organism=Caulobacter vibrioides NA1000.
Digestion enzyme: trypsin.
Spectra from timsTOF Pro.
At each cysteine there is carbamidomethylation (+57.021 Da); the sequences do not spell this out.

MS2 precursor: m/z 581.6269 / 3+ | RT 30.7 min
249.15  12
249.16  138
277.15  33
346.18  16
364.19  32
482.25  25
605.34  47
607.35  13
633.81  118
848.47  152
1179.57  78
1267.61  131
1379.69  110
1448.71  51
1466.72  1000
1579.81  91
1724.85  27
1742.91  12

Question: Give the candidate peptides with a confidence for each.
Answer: YISLSSEDSRPLYGR
Estimated confidence: 0.99
Alternative assignments: none

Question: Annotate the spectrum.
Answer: 249.16 [a2], 277.15 [b2], 346.18 [b3-H2O], 364.19 [b3], 482.25 [y8^2+], 605.34 [y5], 633.81 [y11^2+], 848.47 [y7], 1179.57 [y10], 1379.69 [y12], 1448.71 [y13-H2O], 1466.72 [y13], 1579.81 [y14]

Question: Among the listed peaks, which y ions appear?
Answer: y5, y7, y8, y10, y11, y12, y13 and y14.

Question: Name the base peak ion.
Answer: m/z 1466.72 = y13; the last 13 residues (SLSSEDSRPLYGR), charge 1+.

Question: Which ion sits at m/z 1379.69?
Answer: The ion observed at m/z 1379.69 is y12. It represents the last 12 residues (LSSEDSRPLYGR), charge 1+.

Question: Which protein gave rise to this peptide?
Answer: 2-dehydro-3-deoxygluconokinase (CCNA_01110, A0A0H3C5K3), residues 194 to 208.